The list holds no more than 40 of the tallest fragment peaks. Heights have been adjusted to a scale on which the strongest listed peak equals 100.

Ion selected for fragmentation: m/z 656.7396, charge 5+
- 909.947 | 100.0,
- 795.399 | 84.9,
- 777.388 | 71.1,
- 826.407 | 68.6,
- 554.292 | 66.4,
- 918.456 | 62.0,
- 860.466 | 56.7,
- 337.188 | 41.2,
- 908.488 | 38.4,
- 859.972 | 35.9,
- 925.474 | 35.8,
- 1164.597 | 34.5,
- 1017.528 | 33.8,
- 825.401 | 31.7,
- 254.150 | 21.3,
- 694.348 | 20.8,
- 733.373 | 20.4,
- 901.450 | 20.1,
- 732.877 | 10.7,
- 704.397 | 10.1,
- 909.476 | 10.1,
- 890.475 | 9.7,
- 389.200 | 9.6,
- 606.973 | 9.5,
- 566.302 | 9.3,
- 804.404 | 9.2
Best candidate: SLHDLQTLPGVTAQPDAATAQFVFNHTMLR
Chance of being right: 90%
Molecular formula: C145H227N41O44S
Monoisotopic mass: 3278.6506 Da
Mass error: +3.3 ppm
Bonds covered: 9 of 29
Precursor neutral mass: 3278.662 Da
Marked peaks: 254.150 PGV internal, 389.200 b7-18^2, 554.292 PGVTAQ internal, 566.302 b5, 606.973 y16^3, 694.348 b6, 732.877 y12^2, 777.388 b7-18, 795.399 b7, 890.475 b8-18, 901.450 y7-17, 908.488 b8, 909.947 y16^2, 918.456 y7, 1017.528 y8, 1164.597 y9

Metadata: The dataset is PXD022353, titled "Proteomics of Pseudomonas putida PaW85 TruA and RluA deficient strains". Species: Pseudomonas putida KT2440. The sample: strain: PaW85 (KT2440 isogenic); material: whole cells; genotype: wild type; medium: M9 glucose + casamino acids; time: mid-log phase. Protease: trypsin. Instrument | LTQ Orbitrap XL.